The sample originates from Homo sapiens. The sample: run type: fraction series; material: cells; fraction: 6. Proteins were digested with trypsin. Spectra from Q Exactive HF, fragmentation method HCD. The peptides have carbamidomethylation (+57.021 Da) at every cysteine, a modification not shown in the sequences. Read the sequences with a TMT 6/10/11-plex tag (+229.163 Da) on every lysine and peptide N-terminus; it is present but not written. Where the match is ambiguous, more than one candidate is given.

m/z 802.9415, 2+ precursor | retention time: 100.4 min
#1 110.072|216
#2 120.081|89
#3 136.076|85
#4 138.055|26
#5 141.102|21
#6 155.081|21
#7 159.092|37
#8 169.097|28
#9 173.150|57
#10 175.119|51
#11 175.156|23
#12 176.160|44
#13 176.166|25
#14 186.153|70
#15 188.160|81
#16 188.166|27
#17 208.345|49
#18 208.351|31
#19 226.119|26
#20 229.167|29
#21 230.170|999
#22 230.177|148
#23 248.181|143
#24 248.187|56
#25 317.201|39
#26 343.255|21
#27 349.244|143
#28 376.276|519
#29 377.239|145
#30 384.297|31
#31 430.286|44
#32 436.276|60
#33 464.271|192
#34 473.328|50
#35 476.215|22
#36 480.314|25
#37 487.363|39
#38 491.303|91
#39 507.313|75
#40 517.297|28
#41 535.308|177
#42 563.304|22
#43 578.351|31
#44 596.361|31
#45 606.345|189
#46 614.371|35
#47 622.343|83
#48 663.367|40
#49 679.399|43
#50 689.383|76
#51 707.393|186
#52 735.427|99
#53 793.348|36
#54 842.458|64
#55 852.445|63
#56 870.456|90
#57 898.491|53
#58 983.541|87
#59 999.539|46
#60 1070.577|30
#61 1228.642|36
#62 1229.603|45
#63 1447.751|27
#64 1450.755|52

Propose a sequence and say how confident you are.
- FSAATYLMDK [0.99]

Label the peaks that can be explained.
230.170 = whole tag, 376.276 = y1, 464.271 = b2, 606.345 = b4, 707.393 = b5, 535.308 = b3, 377.239 = b1, 349.244 = a1, 735.427 = y4, 491.303 = y2, 870.456 = b6, 120.081 = Imm-F, 983.541 = b7, 136.076 = Imm-Y, 622.343 = y3, 689.383 = b5-H2O, 507.313 = a3, 842.458 = a6, 852.445 = b6-H2O, 436.276 = a2, 898.491 = y5, 999.539 = y6, 1229.603 = b9, 679.399 = a5, 1228.642 = y9, 578.351 = a4, 1070.577 = y7, 517.297 = b3-H2O

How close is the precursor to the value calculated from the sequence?
The calculated m/z equals 802.9416; accordingly, the error equals -0.1 ppm.

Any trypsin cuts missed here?
No, none.

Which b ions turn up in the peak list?
b1, b2, b3, b4, b5, b6, b7 and b9.